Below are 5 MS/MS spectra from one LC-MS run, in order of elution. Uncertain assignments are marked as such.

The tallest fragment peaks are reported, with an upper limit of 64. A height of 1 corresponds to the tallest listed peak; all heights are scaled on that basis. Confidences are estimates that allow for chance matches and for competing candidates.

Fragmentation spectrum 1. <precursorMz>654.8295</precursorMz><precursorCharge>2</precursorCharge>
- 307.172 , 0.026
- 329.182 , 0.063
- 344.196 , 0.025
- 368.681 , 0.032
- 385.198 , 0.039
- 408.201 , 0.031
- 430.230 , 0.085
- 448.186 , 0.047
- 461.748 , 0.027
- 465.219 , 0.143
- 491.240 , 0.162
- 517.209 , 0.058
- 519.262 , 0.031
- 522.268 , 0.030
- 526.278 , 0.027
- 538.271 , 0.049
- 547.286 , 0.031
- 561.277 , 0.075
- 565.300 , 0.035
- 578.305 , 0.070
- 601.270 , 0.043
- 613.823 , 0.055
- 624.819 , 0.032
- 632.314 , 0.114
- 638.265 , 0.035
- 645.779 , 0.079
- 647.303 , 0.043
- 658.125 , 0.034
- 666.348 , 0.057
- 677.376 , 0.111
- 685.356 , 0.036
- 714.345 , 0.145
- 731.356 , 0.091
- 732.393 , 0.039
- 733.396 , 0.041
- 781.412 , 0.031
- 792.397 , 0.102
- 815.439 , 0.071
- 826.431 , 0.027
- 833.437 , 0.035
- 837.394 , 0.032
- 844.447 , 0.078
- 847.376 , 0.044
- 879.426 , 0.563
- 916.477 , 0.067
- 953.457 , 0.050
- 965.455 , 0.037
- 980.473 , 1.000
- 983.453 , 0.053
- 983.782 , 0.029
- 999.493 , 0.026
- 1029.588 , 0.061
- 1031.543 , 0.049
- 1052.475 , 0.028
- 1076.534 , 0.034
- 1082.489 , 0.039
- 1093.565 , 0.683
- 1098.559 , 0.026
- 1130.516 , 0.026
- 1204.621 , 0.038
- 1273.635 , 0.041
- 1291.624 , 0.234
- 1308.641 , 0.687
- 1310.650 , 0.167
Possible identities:
1. SQITSDVIGNM[Oxidation]K 0.99
Calculated monoisotopic mass: 1307.6391 Da
Residues whose order the peaks leave open: S1-Q2, N10-K12
Annotation: 329.182 b(3), 344.196 y(3)-CH4SO, 408.201 y(3), 430.230 b(4), 448.186 y(4)-NH3, 465.219 y(4), 538.271 y(10)-H2O(2+), 547.286 y(10)(2+), 561.277 y(5)-NH3, 578.305 y(5), 677.376 y(6), 714.345 b(7)-NH3, 731.356 b(7), 792.397 y(7), 826.431 b(8)-H2O, 844.447 b(8), 879.426 y(8), 916.477 y(9)-CH4SO, 980.473 y(9), 1076.534 y(10)-NH3, 1093.565 y(10)

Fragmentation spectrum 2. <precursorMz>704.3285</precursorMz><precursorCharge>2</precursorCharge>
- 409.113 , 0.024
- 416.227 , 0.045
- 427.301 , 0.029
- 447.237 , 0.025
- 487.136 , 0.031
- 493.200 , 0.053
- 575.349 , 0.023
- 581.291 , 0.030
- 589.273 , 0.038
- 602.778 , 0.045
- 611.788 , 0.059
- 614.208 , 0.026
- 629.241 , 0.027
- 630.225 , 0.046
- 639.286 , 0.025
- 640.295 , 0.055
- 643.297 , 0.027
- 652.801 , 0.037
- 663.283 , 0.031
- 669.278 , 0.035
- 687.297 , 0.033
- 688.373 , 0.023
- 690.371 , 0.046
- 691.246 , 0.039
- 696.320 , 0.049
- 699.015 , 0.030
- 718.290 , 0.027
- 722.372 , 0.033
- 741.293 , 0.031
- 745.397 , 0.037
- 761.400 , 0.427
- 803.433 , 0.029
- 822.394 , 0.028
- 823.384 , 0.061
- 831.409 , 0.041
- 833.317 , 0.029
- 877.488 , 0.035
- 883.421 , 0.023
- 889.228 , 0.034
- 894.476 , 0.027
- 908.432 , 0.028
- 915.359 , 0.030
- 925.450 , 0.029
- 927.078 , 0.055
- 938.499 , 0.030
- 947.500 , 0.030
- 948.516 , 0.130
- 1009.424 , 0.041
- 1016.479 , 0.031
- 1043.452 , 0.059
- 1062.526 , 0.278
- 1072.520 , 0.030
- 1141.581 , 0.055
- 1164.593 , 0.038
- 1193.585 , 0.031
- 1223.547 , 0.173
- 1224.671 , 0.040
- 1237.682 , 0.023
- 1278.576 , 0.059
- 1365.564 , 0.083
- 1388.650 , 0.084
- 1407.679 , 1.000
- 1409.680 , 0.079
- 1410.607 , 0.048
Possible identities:
1. NAC[Carbamidomethyl]DSVADVSQ[Deamidated]LK 0.85
2. other 0.15
Calculated monoisotopic mass: 1406.6348 Da
Residues whose order the peaks leave open: N1-A2, S5-V6, V9-K13
Annotation: 575.349 y(5), 602.778 y(11)-H2O(2+), 611.788 y(11)(2+), 629.241 b(6)-H2O, 630.225 b(6)-NH3, 690.371 y(6), 718.290 b(7), 761.400 y(7), 833.317 b(8), 915.359 b(9)-NH3, 947.500 y(9), 1062.526 y(10)

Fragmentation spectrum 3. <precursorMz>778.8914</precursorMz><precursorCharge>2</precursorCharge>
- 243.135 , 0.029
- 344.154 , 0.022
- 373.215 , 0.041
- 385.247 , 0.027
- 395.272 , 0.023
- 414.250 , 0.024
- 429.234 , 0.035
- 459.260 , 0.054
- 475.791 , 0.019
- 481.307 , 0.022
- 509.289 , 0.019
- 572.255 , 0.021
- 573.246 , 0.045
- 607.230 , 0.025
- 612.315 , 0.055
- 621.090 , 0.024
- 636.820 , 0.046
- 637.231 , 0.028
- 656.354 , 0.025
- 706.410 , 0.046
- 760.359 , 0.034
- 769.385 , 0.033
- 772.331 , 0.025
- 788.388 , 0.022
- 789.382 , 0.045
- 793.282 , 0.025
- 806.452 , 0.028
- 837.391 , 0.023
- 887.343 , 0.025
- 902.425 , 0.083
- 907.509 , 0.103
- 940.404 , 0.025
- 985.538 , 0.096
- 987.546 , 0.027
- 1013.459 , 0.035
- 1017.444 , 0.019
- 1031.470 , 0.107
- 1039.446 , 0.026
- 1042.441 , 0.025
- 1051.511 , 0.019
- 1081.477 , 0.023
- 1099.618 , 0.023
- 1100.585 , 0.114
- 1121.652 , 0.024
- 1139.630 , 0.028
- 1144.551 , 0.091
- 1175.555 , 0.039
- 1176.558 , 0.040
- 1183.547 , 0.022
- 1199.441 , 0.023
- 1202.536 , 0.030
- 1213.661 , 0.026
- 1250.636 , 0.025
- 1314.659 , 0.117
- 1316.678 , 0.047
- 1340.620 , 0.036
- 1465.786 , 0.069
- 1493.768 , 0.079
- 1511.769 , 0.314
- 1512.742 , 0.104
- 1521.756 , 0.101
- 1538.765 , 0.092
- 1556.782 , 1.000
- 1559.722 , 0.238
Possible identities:
1. LEGLLENDN[Deamidated]VSPQK 0.45
2. LEGLLEN[Deamidated]DNVSPQK 0.25
3. LEGLLENDNVSPQ[Deamidated]K 0.15
4. other 0.15
Annotation, assuming the first: 243.135 b(2), 459.260 y(4), 788.388 y(7), 902.425 y(8), 1013.459 y(9)-H2O, 1031.470 y(9), 1144.551 y(10), 1314.659 y(12), 1556.782 precursor

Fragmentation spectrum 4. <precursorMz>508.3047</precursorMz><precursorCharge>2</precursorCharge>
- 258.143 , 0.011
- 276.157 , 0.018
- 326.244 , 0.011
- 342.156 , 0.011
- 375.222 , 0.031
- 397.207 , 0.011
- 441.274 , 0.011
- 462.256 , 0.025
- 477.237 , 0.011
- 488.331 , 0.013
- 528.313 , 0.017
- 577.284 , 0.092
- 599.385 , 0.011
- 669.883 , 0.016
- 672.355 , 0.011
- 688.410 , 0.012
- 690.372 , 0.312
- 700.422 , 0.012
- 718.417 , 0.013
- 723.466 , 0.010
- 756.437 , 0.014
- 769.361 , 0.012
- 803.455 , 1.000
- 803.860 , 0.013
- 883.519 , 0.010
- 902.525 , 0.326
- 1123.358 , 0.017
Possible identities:
1. IVILDSVEK 0.99
Calculated monoisotopic mass: 1014.5961 Da
Residues whose order the peaks leave open: E8-K9
Annotation: 258.143 y(2)-H2O, 276.157 y(2), 326.244 b(3), 375.222 y(3), 441.274 int. VILD, 462.256 y(4), 577.284 y(5), 672.355 y(6)-H2O, 690.372 y(6), 803.455 y(7), 902.525 y(8)

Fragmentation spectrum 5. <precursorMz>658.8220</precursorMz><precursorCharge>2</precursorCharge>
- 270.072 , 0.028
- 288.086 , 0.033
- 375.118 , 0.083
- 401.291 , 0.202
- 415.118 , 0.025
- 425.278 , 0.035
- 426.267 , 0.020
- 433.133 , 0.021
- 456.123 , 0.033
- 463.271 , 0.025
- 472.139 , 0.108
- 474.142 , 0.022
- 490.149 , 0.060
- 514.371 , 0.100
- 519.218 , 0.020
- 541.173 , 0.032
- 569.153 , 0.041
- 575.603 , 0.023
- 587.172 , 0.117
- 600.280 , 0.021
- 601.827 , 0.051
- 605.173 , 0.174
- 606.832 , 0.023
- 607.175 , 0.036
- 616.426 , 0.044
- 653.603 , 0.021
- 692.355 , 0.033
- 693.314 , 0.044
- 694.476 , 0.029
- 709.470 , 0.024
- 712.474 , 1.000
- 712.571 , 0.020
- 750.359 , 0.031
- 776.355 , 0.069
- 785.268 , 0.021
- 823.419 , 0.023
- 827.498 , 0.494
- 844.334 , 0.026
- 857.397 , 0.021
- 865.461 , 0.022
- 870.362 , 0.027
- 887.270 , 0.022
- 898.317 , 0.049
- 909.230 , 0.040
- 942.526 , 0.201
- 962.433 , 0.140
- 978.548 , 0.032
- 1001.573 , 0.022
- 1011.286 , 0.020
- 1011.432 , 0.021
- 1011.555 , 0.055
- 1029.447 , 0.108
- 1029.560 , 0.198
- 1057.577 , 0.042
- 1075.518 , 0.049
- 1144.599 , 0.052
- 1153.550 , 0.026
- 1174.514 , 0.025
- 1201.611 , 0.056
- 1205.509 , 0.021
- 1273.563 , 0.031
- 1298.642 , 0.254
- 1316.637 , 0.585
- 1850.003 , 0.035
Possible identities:
1. N[Deamidated]GDSDDPTLLIR 0.99
Calculated monoisotopic mass: 1315.6256 Da
Residues whose order the peaks leave open: P7-T8, I11-R12
Annotation: 270.072 b(3)-H2O, 288.086 b(3), 375.118 b(4), 401.291 y(3), 425.278 int. PTLL, 472.139 b(5)-H2O, 490.149 b(5), 514.371 y(4), 587.172 b(6)-H2O, 605.173 b(6), 694.476 y(6)-H2O, 712.474 y(6), 785.268 b(8)-H2O, 827.498 y(7), 942.526 y(8), 1011.432 b(10)-H2O, 1011.555 y(9)-H2O, 1029.447 b(10), 1029.560 y(9), 1144.599 y(10), 1201.611 y(11), 1316.637 precursor

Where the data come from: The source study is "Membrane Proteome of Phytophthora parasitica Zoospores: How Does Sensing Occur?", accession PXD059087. The biological source of the sample is Phytophthora nicotianae. The study asks which membrane proteins of Phytophthora parasitica zoospores could mediate environmental sensing, and whether they are polarized between flagella and cell body. Flagella and cell bodies were separated by vortexing, enriched for membrane proteins, gel-fractionated into bands and analysed by label-free LC-MS/MS in four biological replicates per fraction. Proteolytic enzyme: trypsin. MS/MS acquired on timsTOF Pro.